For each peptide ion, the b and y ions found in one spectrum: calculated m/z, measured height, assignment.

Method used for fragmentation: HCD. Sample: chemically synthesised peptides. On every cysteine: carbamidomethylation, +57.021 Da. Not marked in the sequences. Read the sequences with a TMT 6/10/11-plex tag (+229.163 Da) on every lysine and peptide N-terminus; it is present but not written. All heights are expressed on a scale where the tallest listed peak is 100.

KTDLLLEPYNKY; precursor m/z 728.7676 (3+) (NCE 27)
402.255|26 <b3++>
457.253|24 <y5++>
458.797|7 <b4++>
515.339|26 <b5++>
521.774|2 <y6++>
539.339|4 <y2>
571.881|31 <b6++>
636.402|100 <b7++>
653.382|7 <y3>
684.929|6 <b8++>
766.460|4 <b9++>
816.445|7 <y4>
823.482|2 <b10++>
913.498|67 <y5>
916.587|2 <b4>
1029.671|4 <b5>
1042.541|17 <y6>
1142.755|7 <b6>
1155.625|7 <y7>
1268.709|2 <y8>
1271.797|17 <b7>
1381.793|7 <y9>

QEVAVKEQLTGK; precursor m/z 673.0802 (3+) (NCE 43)
358.229|56 <b1>
376.276|14 <y1>
433.297|24 <y2>
487.271|100 <b2>
534.345|23 <y3>
557.355|4 <b6++>
586.340|57 <b3>
621.877|5 <b7++>
647.429|10 <y4>
657.377|62 <b4>
685.906|3 <b8++>
716.450|1 <y9++>
742.448|1 <b9++>
756.445|22 <b5>
775.488|5 <y5>
830.506|1 <y11++>
904.530|6 <y6>
1261.788|1 <y7>

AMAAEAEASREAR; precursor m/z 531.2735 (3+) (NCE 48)
175.119|80 <y1>
246.156|100 <y2>
266.154|3 <y4++>
301.207|64 <b1>
309.670|5 <y5++>
345.188|32 <y6++>
375.199|20 <y3>
409.709|2 <y7++>
432.248|63 <b2>
445.228|17 <y8++>
503.285|90 <b3>
509.749|1 <y9++>
545.268|3 <y10++>
574.322|54 <b4>
580.786|5 <y11++>
609.311|3 <b10++>
618.332|1 <y5>
646.307|4 <y12++>
689.369|3 <y6>
703.365|37 <b5>
774.402|9 <b6>
818.411|1 <y7>
889.449|2 <y8>
903.444|4 <b7>
974.481|1 <b8>
1018.491|2 <y9>
1089.528|2 <y10>
1160.565|1 <y11>

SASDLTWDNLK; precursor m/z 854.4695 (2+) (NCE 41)
317.202|32 <b1>
376.276|48 <y1>
388.239|19 <b2>
475.271|13 <b3>
489.360|17 <y2>
590.298|100 <b4>
603.403|29 <y3>
703.382|22 <b5>
718.430|10 <y4>
804.430|17 <b6>
904.509|5 <y5>
990.509|2 <b7>
1005.557|3 <y6>
1105.536|9 <b8>
1118.641|2 <y7>
1219.579|3 <b9>

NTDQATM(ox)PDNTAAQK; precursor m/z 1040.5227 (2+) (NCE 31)
344.213|11 <b1>
376.276|35 <y1>
445.261|10 <b2>
504.334|30 <y2>
560.288|100 <b3>
575.371|25 <y3>
646.409|18 <y4>
688.346|28 <b4>
747.456|9 <y5>
759.383|30 <b5>
860.431|29 <b6>
861.499|54 <y6>
1007.467|40 <b7>
1073.579|88 <y8>
1219.546|11 <b9>
1321.662|10 <y10>
1520.758|23 <y12>

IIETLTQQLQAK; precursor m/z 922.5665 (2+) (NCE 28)
343.254|100 <b1>
376.276|67 <y1>
447.313|67 <y2>
456.338|67 <b2>
575.371|33 <y3>
585.381|67 <b3>
686.429|33 <b4>
688.456|33 <y4>
799.513|67 <b5>
816.514|67 <y5>
900.560|67 <b6>
944.573|33 <y6>
1045.620|67 <y7>
1156.677|33 <b8>
1259.752|33 <y9>
1501.879|33 <y11>

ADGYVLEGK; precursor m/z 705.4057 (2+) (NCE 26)
301.207|18 <b1>
376.276|8 <y1>
416.234|100 <b2>
433.297|71 <y2>
473.256|7 <b3>
562.340|23 <y3>
636.319|25 <b4>
675.424|39 <y4>
735.387|40 <b5>
774.492|22 <y5>
848.472|23 <b6>
937.556|4 <y6>
977.514|44 <b7>
994.577|70 <y7>
1034.536|3 <b8>
1109.604|19 <y8>